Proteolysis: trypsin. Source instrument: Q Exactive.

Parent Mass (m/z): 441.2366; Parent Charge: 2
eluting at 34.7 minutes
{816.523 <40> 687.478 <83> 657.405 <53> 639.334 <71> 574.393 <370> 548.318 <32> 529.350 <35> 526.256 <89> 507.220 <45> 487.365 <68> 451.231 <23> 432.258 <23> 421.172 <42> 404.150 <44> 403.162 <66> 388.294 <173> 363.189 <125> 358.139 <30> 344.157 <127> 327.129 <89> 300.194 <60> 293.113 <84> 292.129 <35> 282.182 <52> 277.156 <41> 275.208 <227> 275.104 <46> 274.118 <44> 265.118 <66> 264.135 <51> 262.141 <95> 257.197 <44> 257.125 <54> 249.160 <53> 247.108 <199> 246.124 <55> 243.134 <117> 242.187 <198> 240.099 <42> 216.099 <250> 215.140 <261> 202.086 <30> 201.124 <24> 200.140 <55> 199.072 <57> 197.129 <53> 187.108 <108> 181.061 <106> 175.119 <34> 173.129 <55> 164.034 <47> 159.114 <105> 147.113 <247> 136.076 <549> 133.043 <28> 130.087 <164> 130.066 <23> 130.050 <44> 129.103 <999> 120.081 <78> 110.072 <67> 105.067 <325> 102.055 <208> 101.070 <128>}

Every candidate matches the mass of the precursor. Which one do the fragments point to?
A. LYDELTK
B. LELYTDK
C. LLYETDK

B (LELYTDK).

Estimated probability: 99%
Fragment annotation:
129.103  y1-H2O
136.076  imm Y
215.140  a2
147.113  y1
102.055  imm E
130.087  y1-NH3
363.189  y3
243.134  b2
262.141  y2
526.256  y4
639.334  y5
Likely co-fragmented peptide: SQQYEISVLKK (3+, m/z 441.58): b2 216.099, y2 275.208, b3 344.157, y3 388.294, y4 487.365, b4 507.220, y5 574.393, y6 687.478, y7 816.523